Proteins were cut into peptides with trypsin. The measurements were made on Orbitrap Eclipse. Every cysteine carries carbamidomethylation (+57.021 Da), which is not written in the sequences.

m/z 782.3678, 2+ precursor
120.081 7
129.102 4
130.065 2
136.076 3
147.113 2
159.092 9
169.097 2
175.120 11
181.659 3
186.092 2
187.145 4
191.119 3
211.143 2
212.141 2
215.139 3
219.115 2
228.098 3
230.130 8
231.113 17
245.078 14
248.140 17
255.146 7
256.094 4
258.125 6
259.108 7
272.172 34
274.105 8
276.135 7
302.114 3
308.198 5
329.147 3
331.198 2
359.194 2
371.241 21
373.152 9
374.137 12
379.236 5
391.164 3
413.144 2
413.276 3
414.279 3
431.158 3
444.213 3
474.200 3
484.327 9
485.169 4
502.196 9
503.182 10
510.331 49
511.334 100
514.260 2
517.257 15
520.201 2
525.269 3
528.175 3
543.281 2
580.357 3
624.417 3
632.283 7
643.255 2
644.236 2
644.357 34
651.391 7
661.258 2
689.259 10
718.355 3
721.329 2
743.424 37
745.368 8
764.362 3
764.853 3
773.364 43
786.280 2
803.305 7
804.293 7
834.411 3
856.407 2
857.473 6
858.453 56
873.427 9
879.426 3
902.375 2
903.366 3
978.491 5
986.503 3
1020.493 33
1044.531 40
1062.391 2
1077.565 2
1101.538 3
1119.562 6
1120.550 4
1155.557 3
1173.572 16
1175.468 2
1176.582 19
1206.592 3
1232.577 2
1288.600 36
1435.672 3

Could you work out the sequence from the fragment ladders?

Precursor (2+) at m/z 782.3678: neutral mass 1562.721 Da.

For the y series, read from the C-terminus and start from water plus a proton (19.018):
y1 175.120: +156.102 = R
y2 272.172: +97.052 = P
y3 371.241: +99.069 = V
y4 484.327: +113.086 = L/I
y5 644.357: +160.030 = C(+57.02)
y6 743.424: +99.067 = V
y7 858.453: +115.029 = D
y8 1044.531: +186.078 = W
y9 1173.572: +129.041 = E
y10 1288.600: +115.028 = D
y11 1435.672: +147.072 = F
Gap from the last y ion to MH+: 128.06 = Q

b ladder, starting at 1.007 for a proton, read from the N-terminus:
b2 276.135: +275.128 = a mass that would fit F + Q, or K + M(+15.99)
b3 391.164: +115.029 = D
b4 520.201: +129.037 = E

So the match is QFDEWDVCIVPR, and its mass works out to 1562.719 Da. The steps do not tell L from I, so the letters chosen there are not shown by the ladders.

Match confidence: 99%
Assignments:
- Imm-F, 120.08
- Imm-W, 159.09
- y1, 175.12
- int. DE, 245.08
- a2, 248.14
- y2-NH3, 255.15
- b2-H2O, 258.13
- b2-NH3, 259.11
- y2, 272.17
- b2, 276.14
- int. WD, 302.11
- y3, 371.24
- b3-H2O, 373.15
- b3-NH3, 374.14
- b3, 391.16
- int. DEW-H2O, 413.14
- int. DEW, 431.16
- y4, 484.33
- b4-H2O, 502.20
- b4-NH3, 503.18
- y8-NH3^2, 514.26
- b4, 520.20
- y5, 644.36
- b5-NH3, 689.26
- y6, 743.42
- p-H2O^2, 773.36
- b6-H2O, 803.31
- b6-NH3, 804.29
- y7, 858.45
- b7-H2O, 902.38
- y8, 1044.53
- y9-H2O, 1155.56
- y9, 1173.57
- y10, 1288.60
- y11, 1435.67